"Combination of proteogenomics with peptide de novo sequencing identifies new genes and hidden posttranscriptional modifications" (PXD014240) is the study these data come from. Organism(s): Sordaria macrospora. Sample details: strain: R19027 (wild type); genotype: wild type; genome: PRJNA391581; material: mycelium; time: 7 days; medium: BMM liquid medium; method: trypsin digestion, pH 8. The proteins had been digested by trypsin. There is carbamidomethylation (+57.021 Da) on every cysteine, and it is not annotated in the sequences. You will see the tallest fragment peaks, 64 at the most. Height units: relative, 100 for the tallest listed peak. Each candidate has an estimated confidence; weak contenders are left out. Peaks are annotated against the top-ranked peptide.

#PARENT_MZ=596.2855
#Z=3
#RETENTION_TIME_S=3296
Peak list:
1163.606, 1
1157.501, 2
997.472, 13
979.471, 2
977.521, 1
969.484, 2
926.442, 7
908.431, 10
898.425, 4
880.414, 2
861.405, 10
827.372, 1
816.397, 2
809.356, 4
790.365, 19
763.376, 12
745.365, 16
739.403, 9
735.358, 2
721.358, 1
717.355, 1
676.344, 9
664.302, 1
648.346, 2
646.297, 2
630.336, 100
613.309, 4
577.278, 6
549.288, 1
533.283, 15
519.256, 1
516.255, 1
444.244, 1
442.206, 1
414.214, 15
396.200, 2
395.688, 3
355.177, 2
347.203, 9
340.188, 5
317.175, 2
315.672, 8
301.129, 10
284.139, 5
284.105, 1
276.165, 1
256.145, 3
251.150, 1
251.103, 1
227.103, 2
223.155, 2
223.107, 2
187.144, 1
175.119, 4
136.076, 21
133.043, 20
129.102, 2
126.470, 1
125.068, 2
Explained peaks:
175.12 y1
276.17 y2
347.20 y3
533.28 y4
630.34 y5
315.67 y5 2+
790.37 y6
395.69 y6 2+
861.41 y7
301.13 b2
414.21 b3
577.28 b4
676.34 b5
763.38 b6
926.44 b7
997.47 b8
1157.50 b9
516.26 y4-NH3
613.31 y5-NH3
396.20 b3-H2O
745.37 b6-H2O
908.43 b7-H2O
979.47 b8-H2O
969.48 a8
223.11 internal SY-CO
223.16 internal HL-CO
251.10 internal SY
251.15 internal HL
256.15 internal PW-CO
284.14 internal PW
355.18 internal PWA
133.04 Imm-C(cam)
136.08 Imm-Y
Candidate sequences:
1. YHLYVSYACPWATR - 0.99
Mods: only the fixed ones; Formula: C84H115N21O21S; Calculated monoisotopic mass: 1785.8297 Da; Explained intensity: 86%; Source protein: Glutathione S-transferase omega-like 2 (SMACR_01776, A0A8S9A670); Protein positions: 124-137; Taxon: Sordaria macrospora; Measured neutral mass: 1785.835 Da; Order taken from the database: Y1-H2